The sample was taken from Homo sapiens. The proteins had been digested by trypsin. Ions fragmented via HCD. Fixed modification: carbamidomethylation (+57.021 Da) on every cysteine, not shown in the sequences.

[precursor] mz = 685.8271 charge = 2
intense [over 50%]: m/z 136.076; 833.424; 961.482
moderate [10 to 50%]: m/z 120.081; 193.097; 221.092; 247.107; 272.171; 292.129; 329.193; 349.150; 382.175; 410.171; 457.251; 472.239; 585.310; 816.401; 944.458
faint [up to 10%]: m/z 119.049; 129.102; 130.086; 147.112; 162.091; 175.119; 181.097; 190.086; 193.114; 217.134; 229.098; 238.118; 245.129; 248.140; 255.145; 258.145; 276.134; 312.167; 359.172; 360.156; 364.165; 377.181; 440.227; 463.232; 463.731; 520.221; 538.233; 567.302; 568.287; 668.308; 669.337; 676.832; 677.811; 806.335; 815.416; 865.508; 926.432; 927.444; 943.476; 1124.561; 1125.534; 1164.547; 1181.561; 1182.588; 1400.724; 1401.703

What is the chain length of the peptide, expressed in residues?
A total of 11 residues.

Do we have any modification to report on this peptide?
Yes, the following: acetylation on the N-terminus.

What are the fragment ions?
175.119 y1 +R
272.171 y2 +P
329.193 y3 +G
457.251 y4 +Q
585.310 y5 +Q
833.424 y7 +FT
961.482 y8 +Q
1181.561 y10 +GY
190.086 b1 +[Acetyl]-F
247.107 b2 +G
410.171 b3 +Y
538.233 b4 +Q
255.145 y2-NH3
312.167 y3-NH3
440.227 y4-NH3
568.287 y5-NH3
815.416 y7-H2O
816.401 y7-NH3
943.476 y8-H2O
944.458 y8-NH3
472.239 y8-H2O²⁺
1164.547 y10-NH3
229.098 b2-H2O
520.221 b4-H2O
162.091 a1
382.175 a3
193.097 internal GY-CO
221.092 internal GY
248.140 internal QF-CO
276.134 internal QF
292.129 internal YQ
349.150 internal GYQ
359.172 internal QFT-H2O
377.181 internal QFT
120.081 Imm-F
136.076 Imm-Y

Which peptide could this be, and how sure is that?
1) [Acetyl]-FGYQFTQQGPR | almost certain

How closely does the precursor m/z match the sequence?
The calculated m/z is 685.8280, so the error is -1.4 ppm.

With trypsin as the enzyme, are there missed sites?
Missed cleavages: none.